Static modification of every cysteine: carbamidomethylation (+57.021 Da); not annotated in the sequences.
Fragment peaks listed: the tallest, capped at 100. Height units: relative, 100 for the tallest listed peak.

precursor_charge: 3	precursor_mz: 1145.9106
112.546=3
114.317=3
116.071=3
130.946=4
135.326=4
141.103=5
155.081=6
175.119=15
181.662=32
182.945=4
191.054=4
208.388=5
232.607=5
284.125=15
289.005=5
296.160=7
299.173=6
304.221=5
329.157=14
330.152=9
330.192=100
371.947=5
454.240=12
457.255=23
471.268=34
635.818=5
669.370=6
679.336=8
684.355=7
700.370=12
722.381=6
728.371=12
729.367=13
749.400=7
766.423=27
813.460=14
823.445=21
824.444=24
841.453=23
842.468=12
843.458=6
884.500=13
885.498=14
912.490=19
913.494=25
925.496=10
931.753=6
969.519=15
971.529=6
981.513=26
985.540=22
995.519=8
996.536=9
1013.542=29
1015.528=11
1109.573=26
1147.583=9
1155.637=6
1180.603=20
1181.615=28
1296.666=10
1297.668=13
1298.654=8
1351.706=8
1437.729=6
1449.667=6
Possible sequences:
- RGDNATLLATPADTGLSQSESGIAGAGTGPPTPGAAR (fairly confident, 90%)
Calculated mass: 3434.7026 Da
Measured neutral mass: 3434.710 Da
Interpreted peaks: 175.119 y1, 284.125 int PAD, 296.160 int PPT, 299.173 int GIAG, 329.157 b3, 454.240 y5-NH3, 471.268 y5, 669.370 y7, 728.371 b7, 749.400 y8-NH3, 766.423 y8, 813.460 a8, 823.445 y9, 841.453 b8, 884.500 a9, 885.498 a9 iso1, 912.490 b9, 981.513 y11, 985.540 a10, 995.519 b10-H2O, 1013.542 b10, 1109.573 y13, 1180.603 y14, 1181.615 y14 iso1, 1296.666 b13, 1297.668 b13 iso1

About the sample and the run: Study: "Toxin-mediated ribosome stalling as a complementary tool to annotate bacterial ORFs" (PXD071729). Species sampled: Mycobacterium tuberculosis H37Rv. Protease: trypsin. Acquired on Orbitrap Eclipse.